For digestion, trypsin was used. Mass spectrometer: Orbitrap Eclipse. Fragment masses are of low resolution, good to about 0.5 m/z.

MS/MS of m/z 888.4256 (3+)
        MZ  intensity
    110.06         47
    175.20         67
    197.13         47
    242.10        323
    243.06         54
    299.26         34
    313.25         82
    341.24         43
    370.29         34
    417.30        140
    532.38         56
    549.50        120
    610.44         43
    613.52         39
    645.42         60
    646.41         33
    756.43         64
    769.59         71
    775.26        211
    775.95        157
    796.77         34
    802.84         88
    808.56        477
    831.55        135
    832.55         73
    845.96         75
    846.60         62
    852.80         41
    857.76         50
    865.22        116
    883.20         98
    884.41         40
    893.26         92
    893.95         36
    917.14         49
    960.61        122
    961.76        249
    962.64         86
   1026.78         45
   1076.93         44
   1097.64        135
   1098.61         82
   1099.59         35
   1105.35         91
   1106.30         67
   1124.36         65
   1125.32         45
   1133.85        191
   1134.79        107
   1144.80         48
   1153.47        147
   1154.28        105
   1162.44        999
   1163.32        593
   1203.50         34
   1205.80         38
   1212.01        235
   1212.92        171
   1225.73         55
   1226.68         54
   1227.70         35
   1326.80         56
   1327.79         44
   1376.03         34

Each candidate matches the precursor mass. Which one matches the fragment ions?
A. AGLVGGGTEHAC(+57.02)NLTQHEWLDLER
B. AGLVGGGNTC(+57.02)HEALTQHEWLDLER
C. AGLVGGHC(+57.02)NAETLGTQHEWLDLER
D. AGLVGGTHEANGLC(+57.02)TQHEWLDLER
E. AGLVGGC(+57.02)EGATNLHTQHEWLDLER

A, namely AGLVGGGTEHAC(+57.02)NLTQHEWLDLER. Matched b and y ions by option: 24 for A, 22 for B, 20 for C, 21 for D and 21 for E.

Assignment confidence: secure, 99%
Fragment matches: Imm-H at 110.06, y1 at 175.20, b3 at 242.10, a4 at 313.25, b4 at 341.24, a5 at 370.29, y3 at 417.30, y4 at 532.38, y8^2 at 549.50, y5 at 645.42, y5 isotope at 646.41, y20^3 or b16-H2O^2 at 775.26, y6 at 831.55, y6 isotope at 832.55, y13^2 at 857.76, y23^3 at 865.22, y14^2 at 893.26, b18^2 at 917.14, y7 at 960.61, y15^2 at 961.76, y8 at 1097.64, y8 isotope at 1098.61, y18^2 at 1105.35, y19^2 at 1133.85, y20^2 at 1162.44, y21^2 at 1212.01, y9 at 1225.73, y10 at 1326.80, y10 isotope at 1327.79